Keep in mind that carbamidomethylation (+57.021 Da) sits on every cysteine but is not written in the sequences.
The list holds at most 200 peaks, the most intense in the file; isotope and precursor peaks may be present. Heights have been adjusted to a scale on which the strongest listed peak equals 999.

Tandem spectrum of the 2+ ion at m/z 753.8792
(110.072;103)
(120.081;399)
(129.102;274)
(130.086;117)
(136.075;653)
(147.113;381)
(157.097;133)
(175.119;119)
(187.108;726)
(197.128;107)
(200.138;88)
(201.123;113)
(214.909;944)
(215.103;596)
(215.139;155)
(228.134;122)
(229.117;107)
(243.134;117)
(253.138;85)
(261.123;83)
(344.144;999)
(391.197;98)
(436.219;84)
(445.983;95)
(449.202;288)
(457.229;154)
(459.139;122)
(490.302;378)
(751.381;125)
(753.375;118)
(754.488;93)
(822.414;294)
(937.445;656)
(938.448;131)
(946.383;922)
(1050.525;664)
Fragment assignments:
y1 +K: 147.113
y4 +PFV: 490.302
y6 +TC: 751.381
y7 +A: 822.414
y8 +D: 937.445
y9 +I: 1050.525
b2 +N(deam)V: 215.103
b3 +E: 344.144
b4 +I: 457.229
y1-18: 129.102
y1-17: 130.086
a2: 187.108
int. VE-28: 201.123
int. EI-28: 215.139
int. VE: 229.117
int. EI: 243.134
imm. F: 120.081
y8 M+1: 938.448
Peptide: N(deam)VEIIDATCPFVK - 98%
PTMs: deamidation on N1
Formula: C67H107N15O22S
Share of listed intensity explained: 60%
Neutral mass: 1505.744 Da

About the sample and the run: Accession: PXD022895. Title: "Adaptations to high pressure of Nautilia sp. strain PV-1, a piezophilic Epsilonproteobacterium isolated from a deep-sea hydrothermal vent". Organism(s): Nautilia sp. PV-1. Sample conditions: strain: PV-1; material: cells; genome: NZ_CP026530. Cleaved with trypsin. The mass spectrometer used for acquisition was Q Exactive HF.